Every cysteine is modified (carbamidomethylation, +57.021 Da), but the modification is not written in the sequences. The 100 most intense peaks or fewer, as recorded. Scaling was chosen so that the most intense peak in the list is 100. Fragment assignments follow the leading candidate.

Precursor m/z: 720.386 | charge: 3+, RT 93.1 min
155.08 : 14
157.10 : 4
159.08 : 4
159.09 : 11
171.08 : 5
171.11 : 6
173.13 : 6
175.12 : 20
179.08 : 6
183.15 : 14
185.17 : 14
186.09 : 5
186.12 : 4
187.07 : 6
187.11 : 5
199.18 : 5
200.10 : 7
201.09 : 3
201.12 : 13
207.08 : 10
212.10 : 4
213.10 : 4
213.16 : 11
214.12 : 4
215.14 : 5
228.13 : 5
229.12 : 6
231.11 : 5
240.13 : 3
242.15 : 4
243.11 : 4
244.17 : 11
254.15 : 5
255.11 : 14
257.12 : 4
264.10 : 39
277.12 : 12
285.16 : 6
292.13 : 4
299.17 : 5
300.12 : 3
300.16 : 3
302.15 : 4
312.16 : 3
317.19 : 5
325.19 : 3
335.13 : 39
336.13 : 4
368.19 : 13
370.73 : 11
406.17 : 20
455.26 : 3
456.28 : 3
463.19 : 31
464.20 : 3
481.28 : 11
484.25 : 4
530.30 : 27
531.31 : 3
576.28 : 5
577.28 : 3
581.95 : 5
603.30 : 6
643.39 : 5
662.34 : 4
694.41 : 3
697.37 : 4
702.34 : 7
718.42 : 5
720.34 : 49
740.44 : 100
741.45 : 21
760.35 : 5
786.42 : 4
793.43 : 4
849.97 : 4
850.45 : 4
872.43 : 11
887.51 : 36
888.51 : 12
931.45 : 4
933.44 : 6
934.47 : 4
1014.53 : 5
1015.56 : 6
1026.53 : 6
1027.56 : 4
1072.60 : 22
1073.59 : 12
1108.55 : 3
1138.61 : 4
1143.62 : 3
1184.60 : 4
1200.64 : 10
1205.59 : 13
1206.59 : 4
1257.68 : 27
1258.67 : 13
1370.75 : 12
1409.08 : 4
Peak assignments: {"175.12": "y1", "317.19": "y3", "530.30": "y6", "643.39": "y7", "740.44": "y8", "370.73": "y8++", "887.51": "y9", "1015.56": "y10", "1072.60": "y11", "1143.62": "y12", "1200.64": "y13", "1257.68": "y14", "1370.75": "y15", "207.08": "b1", "264.10": "b2", "335.13": "b3", "406.17": "b4", "463.19": "b5", "576.28": "b6", "179.08": "a1", "157.10": "internal-GV", "171.11": "internal-GL", "185.17": "internal-VL-CO", "186.09": "internal-GQ", "200.10": "internal-GAA", "213.16": "internal-VL", "214.12": "internal-GGV", "228.13": "internal-GLG", "242.15": "internal-AGL", "243.11": "internal-GGAG", "257.12": "internal-AGQ", "285.16": "internal-GLGG", "299.17": "internal-AGLG", "325.19": "internal-PLGG", "464.20": "b5 isotope", "531.31": "y6 isotope", "577.28": "b6 isotope", "741.45": "y8 isotope", "888.51": "y9 isotope", "1073.59": "y11 isotope"}
Shortlist:
1) [+43.0058]-YGAAGLGGVLGGAGQFPLGGVAAR, confident
PTMs: carbamylation on the N-terminus | Bond coverage: 18 of 23 | Taxon: Homo sapiens | Residues whose order the peaks leave open: G7-V9, G19-V21

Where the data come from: The sample is from Homo sapiens. Recorded for this sample: material: lung tissue; clinical group: adjacent non-malignant lung tissue; method: nanoLC-MS/MS, Q Exactive Plus, data-dependent, label-free. Proteins were cut into peptides with trypsin. Fragmented by HCD.